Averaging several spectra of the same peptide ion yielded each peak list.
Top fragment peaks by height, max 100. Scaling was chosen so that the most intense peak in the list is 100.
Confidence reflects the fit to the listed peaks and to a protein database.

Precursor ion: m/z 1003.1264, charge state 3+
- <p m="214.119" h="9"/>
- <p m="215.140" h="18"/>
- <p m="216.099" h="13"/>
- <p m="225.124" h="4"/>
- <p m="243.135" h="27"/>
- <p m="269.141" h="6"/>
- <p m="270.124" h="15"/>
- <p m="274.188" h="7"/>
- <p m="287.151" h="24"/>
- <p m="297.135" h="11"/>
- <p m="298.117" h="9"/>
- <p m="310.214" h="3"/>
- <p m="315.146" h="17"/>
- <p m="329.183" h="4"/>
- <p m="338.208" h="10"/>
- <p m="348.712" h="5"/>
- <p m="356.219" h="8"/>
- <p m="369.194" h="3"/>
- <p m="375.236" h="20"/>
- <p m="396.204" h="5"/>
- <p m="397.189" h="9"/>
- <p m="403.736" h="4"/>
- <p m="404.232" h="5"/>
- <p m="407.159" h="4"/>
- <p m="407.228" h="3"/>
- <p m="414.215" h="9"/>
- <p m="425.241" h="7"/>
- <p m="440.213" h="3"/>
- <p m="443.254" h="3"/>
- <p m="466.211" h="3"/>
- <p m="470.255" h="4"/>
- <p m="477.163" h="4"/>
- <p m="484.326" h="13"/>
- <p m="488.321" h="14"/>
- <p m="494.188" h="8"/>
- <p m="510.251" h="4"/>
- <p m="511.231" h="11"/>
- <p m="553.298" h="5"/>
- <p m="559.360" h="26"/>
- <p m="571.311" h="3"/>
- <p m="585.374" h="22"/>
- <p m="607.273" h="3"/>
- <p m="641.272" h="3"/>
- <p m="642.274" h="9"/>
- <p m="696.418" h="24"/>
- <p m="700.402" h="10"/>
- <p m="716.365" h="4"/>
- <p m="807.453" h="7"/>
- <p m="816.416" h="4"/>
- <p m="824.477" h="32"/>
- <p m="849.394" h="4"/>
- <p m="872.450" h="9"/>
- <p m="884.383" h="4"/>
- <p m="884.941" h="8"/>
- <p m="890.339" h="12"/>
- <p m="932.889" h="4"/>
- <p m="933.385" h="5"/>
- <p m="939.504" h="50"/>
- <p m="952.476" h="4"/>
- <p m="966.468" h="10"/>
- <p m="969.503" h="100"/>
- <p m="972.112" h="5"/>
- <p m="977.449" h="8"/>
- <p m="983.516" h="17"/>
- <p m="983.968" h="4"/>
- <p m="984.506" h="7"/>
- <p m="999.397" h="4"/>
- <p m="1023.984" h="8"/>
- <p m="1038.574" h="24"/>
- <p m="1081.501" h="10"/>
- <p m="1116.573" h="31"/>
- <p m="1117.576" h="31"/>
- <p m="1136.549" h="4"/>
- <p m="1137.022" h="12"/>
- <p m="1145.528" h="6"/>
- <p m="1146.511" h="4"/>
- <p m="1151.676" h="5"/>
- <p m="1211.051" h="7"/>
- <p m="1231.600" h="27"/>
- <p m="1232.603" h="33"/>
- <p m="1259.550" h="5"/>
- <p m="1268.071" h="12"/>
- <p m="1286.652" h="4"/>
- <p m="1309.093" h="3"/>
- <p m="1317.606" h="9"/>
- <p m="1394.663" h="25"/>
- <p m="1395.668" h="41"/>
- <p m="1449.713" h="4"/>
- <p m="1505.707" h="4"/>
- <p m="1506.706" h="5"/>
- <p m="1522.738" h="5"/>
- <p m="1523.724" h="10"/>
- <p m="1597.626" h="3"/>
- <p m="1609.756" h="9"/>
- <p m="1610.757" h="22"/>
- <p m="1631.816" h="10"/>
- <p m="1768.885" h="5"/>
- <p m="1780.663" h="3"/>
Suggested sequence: QWVNMQDDYHCIYC[+57.0215]IVDQHAITVR
Probability correct: 90%
Could also be: -
Molecular formula: C131H195N37O39S3
Calculated mass: 3006.3575 Da
Share of listed intensity explained: 30%
Bonds covered: 10 of 23
Residues whose order the peaks leave open: Q1-W2, N4-I15, V23-R24
Labelled peaks:
mz,ion
274.188,y2
375.236,y3
488.321,y4
559.360,y5
696.418,y6
348.712,y6²⁺
824.477,y7
939.504,y8
470.255,y8²⁺
1038.574,y9
315.146,b2
414.215,b3
807.453,y7-NH3
403.736,y7-H2O²⁺
404.232,y7-NH3²⁺
297.135,b2-H2O
298.117,b2-NH3
396.204,b3-H2O
397.189,b3-NH3
510.251,b4-H2O
511.231,b4-NH3
642.274,b5-NH3
884.383,b7-H2O
999.397,b8-H2O
287.151,a2

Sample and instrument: The sample was prepared from Escherichia coli. Fragmentation = HCD.